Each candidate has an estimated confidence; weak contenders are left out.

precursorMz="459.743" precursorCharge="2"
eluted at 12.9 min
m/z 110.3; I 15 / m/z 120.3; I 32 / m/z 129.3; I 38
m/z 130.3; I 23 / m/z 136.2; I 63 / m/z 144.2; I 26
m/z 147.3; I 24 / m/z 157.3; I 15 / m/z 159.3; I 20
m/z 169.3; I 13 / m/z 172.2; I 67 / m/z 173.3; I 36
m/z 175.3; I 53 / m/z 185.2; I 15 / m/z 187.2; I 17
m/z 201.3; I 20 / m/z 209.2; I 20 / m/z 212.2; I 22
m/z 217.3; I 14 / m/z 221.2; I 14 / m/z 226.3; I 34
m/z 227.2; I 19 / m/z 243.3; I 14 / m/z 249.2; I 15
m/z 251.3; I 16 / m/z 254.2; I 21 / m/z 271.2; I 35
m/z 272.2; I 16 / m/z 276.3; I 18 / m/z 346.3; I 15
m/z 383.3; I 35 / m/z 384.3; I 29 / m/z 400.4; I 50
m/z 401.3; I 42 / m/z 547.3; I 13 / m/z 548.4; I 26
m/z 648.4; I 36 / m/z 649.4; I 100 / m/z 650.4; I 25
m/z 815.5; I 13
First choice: NGVTFPQR, probability 0.99
Intensity explained: 32%
Bond coverage: 5 of 7
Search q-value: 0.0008
From protein: Hexamerin 70c (Hex70c, A0A8U1C2Y4)
Neutral mass: 917.471 Da
Peak labels: 172.2 b2; 175.3 y1; 400.4 y3; 648.4 y5; 271.2 b3; 120.3 immonium F; 144.2 a2; 254.2 b3-NH3; 157.3 y1-H2O; 243.3 a3; 547.3 y4

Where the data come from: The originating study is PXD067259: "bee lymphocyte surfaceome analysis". Sample species: Apis mellifera. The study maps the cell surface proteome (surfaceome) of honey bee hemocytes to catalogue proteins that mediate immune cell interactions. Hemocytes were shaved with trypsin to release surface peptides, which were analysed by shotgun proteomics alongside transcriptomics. Hemolymph hemocytes pelleted, washed with EDTA-DPBS or EDTA-ABC, cell-surface shaving with trypsin 1 h at 37°C, supernatant further digested 16 h, Omix tip cleanup; nano LC (uPAC column) on Orbitrap Exploris 240, 60 min DDA shotgun. Conditions of this sample: material: hemocytes; extract: cell-surface tryptic shaving peptides. Peptides were produced with trypsin as the protease. Measured on Orbitrap Exploris 240 (HCD). Low-resolution MS/MS; allow 0.5 m/z on fragment masses.